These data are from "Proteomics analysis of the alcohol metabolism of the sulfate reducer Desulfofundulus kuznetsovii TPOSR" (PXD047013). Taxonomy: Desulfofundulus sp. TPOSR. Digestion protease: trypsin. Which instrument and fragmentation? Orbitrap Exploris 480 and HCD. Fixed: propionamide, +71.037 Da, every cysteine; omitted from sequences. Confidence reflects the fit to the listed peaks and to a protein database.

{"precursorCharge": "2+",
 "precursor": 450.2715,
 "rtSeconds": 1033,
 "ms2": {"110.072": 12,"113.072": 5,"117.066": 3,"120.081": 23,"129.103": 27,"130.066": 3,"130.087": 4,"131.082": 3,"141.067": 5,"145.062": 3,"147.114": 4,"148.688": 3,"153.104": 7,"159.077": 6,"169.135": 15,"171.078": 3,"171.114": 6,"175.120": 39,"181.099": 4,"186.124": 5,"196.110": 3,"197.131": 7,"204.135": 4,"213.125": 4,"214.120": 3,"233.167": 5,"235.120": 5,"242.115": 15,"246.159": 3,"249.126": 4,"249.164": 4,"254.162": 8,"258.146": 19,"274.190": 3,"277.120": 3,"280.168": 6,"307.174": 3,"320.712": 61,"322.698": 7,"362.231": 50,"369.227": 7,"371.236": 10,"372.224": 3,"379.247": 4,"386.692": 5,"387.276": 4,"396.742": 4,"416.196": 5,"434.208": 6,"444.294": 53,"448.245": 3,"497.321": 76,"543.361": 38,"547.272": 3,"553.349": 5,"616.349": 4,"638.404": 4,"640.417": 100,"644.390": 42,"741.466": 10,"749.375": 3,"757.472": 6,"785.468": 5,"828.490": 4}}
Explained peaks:
a2: 131.082
b2-H2O: 141.067
b2: 159.077
internal PV-CO: 169.135
internal GI: 171.114
y1: 175.120
internal PV: 197.131
b3-H2O: 242.115
y2: 274.190
y6^2: 320.712
y7-H2O^2: 362.231
y7^2: 371.236
y3: 387.276
y4: 444.294
y5: 543.361
y6: 640.417
y7: 741.466
y8: 828.490
Best hit: ASTPVGIVR
Probability: 0.99
Modified residues: none; Chemical formula: C39H70N12O12; Matched intensity: 54%; Bond coverage: 8 of 8
Probable second peptide in the scan: SGLFPRPK/2 at m/z 451.27, with b2 145.062, y1 147.114, b3 258.146, y4 497.321, y5 644.390, y6 757.472